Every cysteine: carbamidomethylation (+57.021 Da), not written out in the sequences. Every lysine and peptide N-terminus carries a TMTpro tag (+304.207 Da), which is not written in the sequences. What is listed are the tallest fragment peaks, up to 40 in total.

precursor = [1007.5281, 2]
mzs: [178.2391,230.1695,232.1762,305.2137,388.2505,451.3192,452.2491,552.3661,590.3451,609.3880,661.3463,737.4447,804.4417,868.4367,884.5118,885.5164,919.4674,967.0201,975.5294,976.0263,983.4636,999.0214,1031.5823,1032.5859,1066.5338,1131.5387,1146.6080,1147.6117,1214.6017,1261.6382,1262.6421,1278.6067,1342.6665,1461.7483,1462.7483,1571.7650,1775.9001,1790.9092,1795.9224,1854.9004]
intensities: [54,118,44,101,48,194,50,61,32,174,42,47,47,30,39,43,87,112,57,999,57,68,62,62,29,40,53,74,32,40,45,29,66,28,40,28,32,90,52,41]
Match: M(+15.99)TTVDDFFQGTK
Chance of being right: 99%
Calculated mass: 2013.0374 Da
Precursor mass error: +2.1 ppm
Explained intensity: 43%
Species: Homo sapiens
Neutral mass: 2013.042 Da
Termini: one end was not made by the enzyme
Residues the ladder does not order: T3-V4
Interpreted peaks: 451.3192 [y1]; 552.3661 [y2]; 609.3880 [y3]; 737.4447 [y4]; 884.5118 [y5]; 1031.5823 [y6]; 1146.6080 [y7]; 1261.6382 [y8]; 1461.7483 [y10]; 452.2491 [b1]; 868.4367 [b5]; 983.4636 [b6]; 590.3451 [b3-CH4SO]; 804.4417 [b5-CH4SO]; 919.4674 [b6-CH4SO]; 1066.5338 [b7-CH4SO]; 975.5294 [parent-CH4SO^2]; 305.2137 [cleaved tag]; 885.5164 [y5 M+1]; 1032.5859 [y6 M+1]; 1147.6117 [y7 M+1]; 1262.6421 [y8 M+1]; 1462.7483 [y10 M+1]

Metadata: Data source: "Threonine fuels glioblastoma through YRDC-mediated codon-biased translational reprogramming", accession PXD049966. This sample is of Homo sapiens origin. Experimental condition: strain: GSC456; material: glioblastoma stem cells; health: glioblastoma; fraction: 04. Digestion protease: trypsin. How were the spectra acquired? On Orbitrap Fusion Lumos, using HCD.